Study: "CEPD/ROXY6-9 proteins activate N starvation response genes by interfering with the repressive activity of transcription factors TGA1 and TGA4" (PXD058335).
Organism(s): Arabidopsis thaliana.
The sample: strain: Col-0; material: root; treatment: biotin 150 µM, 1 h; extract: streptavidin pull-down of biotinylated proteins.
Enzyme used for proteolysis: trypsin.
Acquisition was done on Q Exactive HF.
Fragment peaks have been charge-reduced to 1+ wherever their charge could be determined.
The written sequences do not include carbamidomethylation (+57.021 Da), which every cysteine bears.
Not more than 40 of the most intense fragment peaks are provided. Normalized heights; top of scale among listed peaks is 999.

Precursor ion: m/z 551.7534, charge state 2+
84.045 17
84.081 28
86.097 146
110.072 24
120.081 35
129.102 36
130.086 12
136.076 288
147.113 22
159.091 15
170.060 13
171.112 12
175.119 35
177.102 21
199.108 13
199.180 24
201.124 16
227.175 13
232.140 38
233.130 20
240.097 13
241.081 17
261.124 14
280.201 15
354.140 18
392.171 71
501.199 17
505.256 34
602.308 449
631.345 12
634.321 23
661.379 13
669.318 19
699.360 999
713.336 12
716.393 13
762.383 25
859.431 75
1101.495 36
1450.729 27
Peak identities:
mz,ion
175.119,y1 +R
232.140,y2 +G
392.171,y3 +C
505.256,y4 +L
602.308,y5 +P
699.360,y6 +P
241.081,b2 +(-17.03)-QE
501.199,b4 +YP
84.045,a1
233.130,int(YP-CO)
261.124,int(YP)
86.097,immonium L/I
136.076,immonium Y
Candidate: (-17.03)-QEYPPLCGR
Probability: 0.99
Chemical formula: C48H71N13O15S
Bond coverage: 7 of 8
Observed mass: 1101.492 Da
Residues the ladder does not order: Q1-E2